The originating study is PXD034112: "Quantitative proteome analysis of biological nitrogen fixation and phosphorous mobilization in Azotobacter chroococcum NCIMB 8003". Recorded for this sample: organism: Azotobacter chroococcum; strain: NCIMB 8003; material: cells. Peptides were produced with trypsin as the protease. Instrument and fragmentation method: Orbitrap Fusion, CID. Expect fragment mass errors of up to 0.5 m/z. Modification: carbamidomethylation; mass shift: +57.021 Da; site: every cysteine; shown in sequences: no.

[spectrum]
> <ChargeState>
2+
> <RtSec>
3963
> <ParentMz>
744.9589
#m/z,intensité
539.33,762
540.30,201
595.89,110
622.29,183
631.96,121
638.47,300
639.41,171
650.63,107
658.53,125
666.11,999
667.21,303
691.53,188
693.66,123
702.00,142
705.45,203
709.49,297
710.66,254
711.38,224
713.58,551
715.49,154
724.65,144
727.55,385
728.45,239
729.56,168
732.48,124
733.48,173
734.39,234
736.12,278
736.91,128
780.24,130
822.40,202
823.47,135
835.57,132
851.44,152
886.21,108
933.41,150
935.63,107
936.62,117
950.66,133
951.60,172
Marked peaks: 539.33 y5, 638.47 y6 +V, 709.49 y7 +A, 822.40 y8 +L, 935.63 y9 +I, 666.11 y13²⁺, 851.44 b9, 950.66 b10 +V, 736.12 precursor-H2O²⁺, 540.30 y5 iso1, 823.47 y8 iso1
Proposed sequence: SAPGQLILAVPVAPR, 90%
Modified residues: none; Molecular formula: C68H117N19O18; Calculated monoisotopic mass: 1487.8824 Da; Precursor mass error: +14.0 ppm; Bond coverage: 6 of 14; Observed mass: 1487.903 Da; Order not fixed by the main ion series: S1-A2, P3-L6, P11-R15